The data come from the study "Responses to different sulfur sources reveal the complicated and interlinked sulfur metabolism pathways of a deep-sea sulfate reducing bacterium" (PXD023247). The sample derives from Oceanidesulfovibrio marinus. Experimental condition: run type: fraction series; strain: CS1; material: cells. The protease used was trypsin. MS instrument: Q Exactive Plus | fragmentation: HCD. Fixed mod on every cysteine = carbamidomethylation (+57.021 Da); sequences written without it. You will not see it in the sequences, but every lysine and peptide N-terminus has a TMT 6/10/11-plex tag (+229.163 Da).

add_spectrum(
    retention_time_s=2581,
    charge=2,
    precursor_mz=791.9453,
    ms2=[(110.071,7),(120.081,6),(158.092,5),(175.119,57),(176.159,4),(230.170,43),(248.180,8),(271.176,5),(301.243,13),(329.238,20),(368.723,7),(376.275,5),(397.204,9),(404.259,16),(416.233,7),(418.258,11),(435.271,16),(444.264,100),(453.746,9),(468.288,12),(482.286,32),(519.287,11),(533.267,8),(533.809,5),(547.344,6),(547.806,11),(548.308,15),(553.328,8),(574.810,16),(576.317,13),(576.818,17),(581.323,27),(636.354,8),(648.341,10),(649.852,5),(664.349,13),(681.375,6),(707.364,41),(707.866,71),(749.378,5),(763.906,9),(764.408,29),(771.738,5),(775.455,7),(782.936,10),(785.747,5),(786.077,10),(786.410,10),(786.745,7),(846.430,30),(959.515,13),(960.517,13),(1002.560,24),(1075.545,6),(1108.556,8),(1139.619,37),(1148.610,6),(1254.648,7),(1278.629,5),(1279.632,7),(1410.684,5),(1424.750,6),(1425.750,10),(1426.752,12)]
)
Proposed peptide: VDHPDIIEFIR
Match confidence: 0.99
Formula: C70[13C]4H116N17[15N]O20 | Precursor neutral mass: 1581.876 Da | Order not fixed by the main ion series: P4-D5, I7-E8
Annotated peaks:
175.119 y1+ +R
435.271 y3+ +FI
1002.560 y8+
1139.619 y9+ +H
1254.648 y10+ +D
329.238 b1+ +V
444.264 b2+ +D
581.323 b3+ +H
397.204 b5++ +PD
453.746 b6++ +I
1148.610 b8+ +IE
574.810 b8++
648.341 b9++ +F
158.092 y1-NH3+
271.176 y2-NH3+
301.243 a1+
553.328 a3+
782.936 precursor-H2O++
110.071 imm(H)
120.081 imm(F)
230.170 cleaved tag